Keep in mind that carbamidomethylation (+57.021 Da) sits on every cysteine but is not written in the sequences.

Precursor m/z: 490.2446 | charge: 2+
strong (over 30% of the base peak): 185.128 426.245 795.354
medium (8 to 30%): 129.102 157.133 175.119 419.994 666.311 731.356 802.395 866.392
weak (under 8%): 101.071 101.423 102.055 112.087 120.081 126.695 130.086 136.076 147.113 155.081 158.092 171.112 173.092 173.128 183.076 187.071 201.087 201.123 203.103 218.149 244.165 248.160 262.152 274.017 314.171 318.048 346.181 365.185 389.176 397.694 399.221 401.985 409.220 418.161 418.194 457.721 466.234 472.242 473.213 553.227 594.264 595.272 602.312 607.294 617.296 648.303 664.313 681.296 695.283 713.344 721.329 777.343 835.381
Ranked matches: {"IAEAETM[Oxidation]AK": "90%"}
Modified residues: oxidation on M7
Chemical formula: C40H70N10O16S
Mass error: +5.6 ppm
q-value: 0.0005
Neutral mass: 978.475 Da
Stretches of unproven order: none
Annotated peaks:
- y7, 795.354
- b2, 185.128
- y8, 866.392
- a2, 157.133
- y6, 666.311
- y7-CH4SO, 731.356
- y8-CH4SO, 802.395
- y1-H2O, 129.102
- y4, 466.234
- y5, 595.272
- y7-H2O, 777.343
- y1, 147.113
- internal AE-CO, 173.092
- y6-CH4SO, 602.312
- b3, 314.171
- internal AE, 201.087
- E immonium, 102.055
- y3, 365.185
- y2, 218.149
- y1-NH3, 130.086
- internal AE-H2O, 183.076
- y7-H2O(2+), 389.176
- y2-NH3, 201.123
- y6-H2O, 648.303

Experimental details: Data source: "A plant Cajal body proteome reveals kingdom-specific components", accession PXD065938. Sample organism: Nicotiana benthamiana. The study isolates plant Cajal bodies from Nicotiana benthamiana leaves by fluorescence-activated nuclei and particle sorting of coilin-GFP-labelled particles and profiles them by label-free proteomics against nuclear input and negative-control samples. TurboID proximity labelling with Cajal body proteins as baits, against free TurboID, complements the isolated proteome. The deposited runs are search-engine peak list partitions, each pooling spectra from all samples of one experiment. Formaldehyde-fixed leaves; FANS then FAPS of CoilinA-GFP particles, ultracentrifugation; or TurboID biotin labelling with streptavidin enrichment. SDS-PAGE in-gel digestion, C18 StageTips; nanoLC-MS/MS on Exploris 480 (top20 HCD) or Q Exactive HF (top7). The sample: material: leaf nuclear fractions and isolated Cajal bodies; extract: fluorescence-activated sorted nuclei and particles, crosslink reversed; method: label-free, Orbitrap Exploris 480, top20 HCD; pooled peak list. The enzyme used for digestion was trypsin. The software merged each recognised isotope cluster into one peak at charge 1.